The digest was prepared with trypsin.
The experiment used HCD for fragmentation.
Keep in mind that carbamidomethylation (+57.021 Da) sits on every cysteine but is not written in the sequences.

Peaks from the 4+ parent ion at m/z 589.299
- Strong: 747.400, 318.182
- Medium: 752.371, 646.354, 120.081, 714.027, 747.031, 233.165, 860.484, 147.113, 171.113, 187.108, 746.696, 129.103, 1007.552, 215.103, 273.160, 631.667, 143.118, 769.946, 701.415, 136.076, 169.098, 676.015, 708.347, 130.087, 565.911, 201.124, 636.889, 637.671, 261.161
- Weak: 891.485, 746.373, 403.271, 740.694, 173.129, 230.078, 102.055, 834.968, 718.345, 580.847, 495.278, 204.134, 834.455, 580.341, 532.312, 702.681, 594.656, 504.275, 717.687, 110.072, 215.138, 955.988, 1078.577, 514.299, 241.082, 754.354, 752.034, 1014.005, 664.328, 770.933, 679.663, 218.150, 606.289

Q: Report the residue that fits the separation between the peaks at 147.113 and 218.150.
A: The distance between the peaks is 71.037, which fits the residue mass of alanine (A), 71.037.

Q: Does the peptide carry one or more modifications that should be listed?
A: Yes, deamidation on Q9.

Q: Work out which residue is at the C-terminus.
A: The residue is lysine (K).

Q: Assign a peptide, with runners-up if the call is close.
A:
#1 VDNDENEHQ(deam)LSLRTVSLGAGAK (95%)

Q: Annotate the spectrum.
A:
147.113  y1
218.150  y2
580.341  y12^2
636.889  y13^2
701.415  y14^2
769.946  y15^2
834.455  y16^2
891.485  y17^2
594.656  y17^3
637.671  y18^3
676.015  y19^3
714.027  y20^3
752.371  y21^3
215.103  b2
129.103  y1-18
130.087  y1-17
201.124  y2-17
187.108  a2
102.055  immonium E
110.072  immonium H
580.847  y12^2 iso1

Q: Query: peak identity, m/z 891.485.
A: Assignment for m/z 891.485: y17^2, i.e. the last 17 residues (NEHQLSLRTVSLGAGAK), charge 2+.

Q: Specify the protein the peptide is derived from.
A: Nucleophosmin (NPM1, P06748), residues 33 to 54.

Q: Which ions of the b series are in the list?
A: b2.

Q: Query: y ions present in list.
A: y1, y2, y12, y13, y14, y15, y16, y17, y18, y19, y20 and y21.